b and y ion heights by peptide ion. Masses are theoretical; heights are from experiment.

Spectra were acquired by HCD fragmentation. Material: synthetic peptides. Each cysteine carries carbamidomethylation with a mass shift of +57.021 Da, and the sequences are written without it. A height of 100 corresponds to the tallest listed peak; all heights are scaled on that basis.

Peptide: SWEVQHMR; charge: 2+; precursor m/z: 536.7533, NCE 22
<peaks>
pk 175.119 9 y1
pk 274.119 60 b2
pk 306.159 13 y2
pk 400.198 29 y6++
pk 403.161 33 b3
pk 443.218 25 y3
pk 493.237 19 y7++
pk 502.230 12 b4
pk 571.277 42 y4
pk 630.288 4 b5
pk 670.345 47 y5
pk 767.347 8 b6
pk 799.388 100 y6
pk 898.388 6 b7
</peaks>

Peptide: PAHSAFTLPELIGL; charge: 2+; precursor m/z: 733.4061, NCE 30
<peaks>
pk 132.102 13 y1
pk 189.123 20 y2
pk 302.207 14 y3
pk 306.156 6 b3
pk 413.216 7 b8++
pk 415.292 4 y4
pk 461.743 10 b9++
pk 464.225 7 b5
pk 526.264 76 b10++
pk 582.806 21 b11++
pk 611.294 15 b6
pk 641.387 18 y6
pk 712.341 21 b7
pk 825.425 100 b8
pk 1051.521 73 b10
pk 1164.605 44 b11
pk 1277.689 5 b12
</peaks>

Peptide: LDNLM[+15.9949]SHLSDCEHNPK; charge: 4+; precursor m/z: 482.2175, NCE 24
<peaks>
pk 147.113 2 y1
pk 229.118 20 b2
pk 244.166 5 y2
pk 248.137 2 y4++
pk 343.161 6 b3
pk 358.208 3 y3
pk 392.674 8 y6++
pk 441.863 1 y11+++
pk 450.187 2 y7++
pk 490.875 7 y12+++
pk 493.703 3 y8++
pk 495.267 4 y4
pk 528.570 20 y13+++
pk 550.245 5 y9++
pk 561.568 4 b14+++
pk 566.584 62 y14+++
pk 571.761 1 b10++
pk 593.919 6 b15+++
pk 604.926 100 y15+++
pk 618.775 6 y10++
pk 624.310 2 y5
pk 662.291 15 y11++
pk 735.809 34 y12++
pk 784.341 2 y6
pk 792.351 14 y13++
pk 899.368 2 y7
pk 986.400 2 y8
</peaks>

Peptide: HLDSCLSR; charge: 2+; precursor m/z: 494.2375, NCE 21
<peaks>
pk 175.119 3 y1
pk 251.150 72 b2
pk 262.151 1 y2
pk 366.177 9 b3
pk 375.235 1 y3
pk 425.708 1 y7++
pk 453.209 1 b4
pk 535.266 2 y4
pk 622.298 16 y5
pk 726.324 2 b6
pk 737.325 100 y6
pk 813.356 3 b7
pk 850.409 43 y7
</peaks>

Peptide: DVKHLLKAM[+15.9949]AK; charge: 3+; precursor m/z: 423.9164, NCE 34
<peaks>
pk 147.113 100 y1
pk 215.103 9 b2
pk 218.150 18 y2
pk 282.662 4 y5++
pk 339.204 7 y6++
pk 365.185 5 y3
pk 395.746 6 y7++
pk 436.222 18 y4
pk 464.276 27 y8++
pk 480.257 9 b4
pk 528.323 19 y9++
pk 564.317 20 y5
pk 593.341 12 b5
pk 677.401 13 y6
pk 706.425 5 b6
pk 790.486 8 y7
pk 927.544 3 y8
</peaks>

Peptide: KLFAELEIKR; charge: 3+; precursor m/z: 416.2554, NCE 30
<peaks>
pk 175.119 28 y1
pk 208.653 26 y3++
pk 242.186 8 b2
pk 273.174 4 y4++
pk 303.214 29 y2
pk 329.716 33 y5++
pk 389.255 4 b3
pk 394.237 13 y6++
pk 416.298 45 y3
pk 429.756 39 y7++
pk 460.292 12 b4
pk 503.290 100 y8++
pk 545.341 71 y4
pk 559.832 52 y9++
pk 589.334 29 b5
pk 658.425 43 y5
pk 702.419 11 b6
pk 787.467 34 y6
pk 831.461 5 b7
pk 858.504 53 y7
pk 1005.573 7 y8
</peaks>

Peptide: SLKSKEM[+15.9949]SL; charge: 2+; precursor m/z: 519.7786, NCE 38
<peaks>
pk 132.102 22 y1
pk 201.123 57 b2
pk 219.134 46 y2
pk 329.218 7 b3
pk 337.198 2 b6++
pk 366.169 15 y3
pk 410.715 12 b7++
pk 416.250 14 b4
pk 419.721 39 y7++
pk 454.231 5 b8++
pk 476.263 7 y8++
pk 495.212 9 y4
pk 544.345 5 b5
pk 623.307 20 y5
pk 673.388 7 b6
pk 710.339 100 y6
pk 820.423 15 b7
pk 838.434 83 y7
pk 907.455 2 b8
pk 951.518 2 y8
</peaks>

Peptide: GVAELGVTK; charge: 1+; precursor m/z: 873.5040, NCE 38
<peaks>
pk 147.113 34 y1
pk 157.097 69 b2
pk 228.134 89 b3
pk 248.160 100 y2
pk 347.229 20 y3
pk 357.177 40 b4
pk 404.250 61 y4
pk 470.261 8 b5
pk 517.334 32 y5
pk 527.282 12 b6
pk 646.377 5 y6
pk 717.414 8 y7
</peaks>